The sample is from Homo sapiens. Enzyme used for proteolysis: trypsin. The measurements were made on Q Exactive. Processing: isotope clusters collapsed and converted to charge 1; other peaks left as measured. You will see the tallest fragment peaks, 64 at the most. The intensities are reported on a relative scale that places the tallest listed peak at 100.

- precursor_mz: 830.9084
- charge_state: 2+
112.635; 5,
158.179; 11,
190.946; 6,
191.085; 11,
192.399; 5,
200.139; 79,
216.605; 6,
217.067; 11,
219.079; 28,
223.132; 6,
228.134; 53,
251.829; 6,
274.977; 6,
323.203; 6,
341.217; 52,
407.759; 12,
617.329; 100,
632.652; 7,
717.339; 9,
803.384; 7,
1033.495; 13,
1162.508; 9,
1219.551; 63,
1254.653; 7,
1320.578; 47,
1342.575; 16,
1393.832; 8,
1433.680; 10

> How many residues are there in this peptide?
15 residues long.

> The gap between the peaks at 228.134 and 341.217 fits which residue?
Gap 113.083: leucine or isoleucine (L/I), residue mass 113.084.

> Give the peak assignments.
617.329 -> y5, 803.384 -> y7 +AD, 1033.495 -> y9 +TE, 1162.508 -> y10 +E, 1219.551 -> y11 +G, 1320.578 -> y12 +T, 1433.680 -> y13 +L, 717.339 -> y13²⁺, 228.134 -> b2 +NL, 341.217 -> b3 +L, 323.203 -> b3-H2O, 200.139 -> a2

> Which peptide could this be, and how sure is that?
NLLTGETEADPEMIK (prob. 0.99)

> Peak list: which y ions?
y5, y7, y9, y10, y11, y12 and y13.

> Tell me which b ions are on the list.
b2 and b3.

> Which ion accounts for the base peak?
The identity of the m/z 617.329 peak is y5: the last 5 residues (PEMIK), charge 1+.